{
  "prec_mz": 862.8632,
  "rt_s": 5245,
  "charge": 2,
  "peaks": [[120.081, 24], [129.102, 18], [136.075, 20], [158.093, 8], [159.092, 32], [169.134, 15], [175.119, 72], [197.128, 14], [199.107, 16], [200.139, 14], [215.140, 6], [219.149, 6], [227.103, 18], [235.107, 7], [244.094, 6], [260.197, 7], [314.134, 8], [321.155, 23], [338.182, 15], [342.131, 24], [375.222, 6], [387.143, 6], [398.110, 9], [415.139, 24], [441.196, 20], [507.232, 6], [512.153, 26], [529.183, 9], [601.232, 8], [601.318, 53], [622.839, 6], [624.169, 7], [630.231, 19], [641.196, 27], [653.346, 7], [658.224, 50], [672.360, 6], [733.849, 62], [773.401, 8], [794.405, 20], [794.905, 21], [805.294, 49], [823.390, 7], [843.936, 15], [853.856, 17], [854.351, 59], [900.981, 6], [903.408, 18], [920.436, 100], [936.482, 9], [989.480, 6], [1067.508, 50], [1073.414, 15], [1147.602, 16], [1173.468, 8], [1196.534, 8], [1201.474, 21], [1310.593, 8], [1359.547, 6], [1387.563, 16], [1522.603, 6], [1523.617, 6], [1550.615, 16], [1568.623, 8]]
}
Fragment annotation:
175.119,y(1) +R
338.182,y(2) +Y
823.390,y(6)
920.436,y(7) +P
1067.508,y(8) +F
1310.593,y(10) +NE
733.849,y(11)++ +R
415.139,b(3) +C(+39.99)DR
529.183,b(4) +N
658.224,b(5) +E
805.294,b(6) +F
1073.414,b(9) +PGN
1201.474,b(10) +Q
601.232,b(10)++
1387.563,b(11) +W
1550.615,b(12) +Y
158.093,y(1)-NH3
321.155,y(2)-NH3
507.232,y(3)-NH3
903.408,y(7)-NH3
398.110,b(3)-NH3
512.153,b(4)-NH3
641.196,b(5)-NH3
387.143,a(3)
630.231,a(5)
1173.468,a(10)
1359.547,a(11)
853.856,prec-H2O++
854.351,prec-NH3++
244.094,int(NE)
120.081,Imm-F
136.075,Imm-Y
159.092,Imm-W
Possible identities:
* C(+39.99)DRNEFPGNQWYR 0.75

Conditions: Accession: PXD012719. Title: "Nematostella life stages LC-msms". Species: Nematostella vectensis. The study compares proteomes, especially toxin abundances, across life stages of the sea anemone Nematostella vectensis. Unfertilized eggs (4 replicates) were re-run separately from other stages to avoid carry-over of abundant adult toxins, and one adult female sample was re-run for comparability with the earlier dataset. Proteolysis was carried out with trypsin. Setup: Q Exactive, HCD.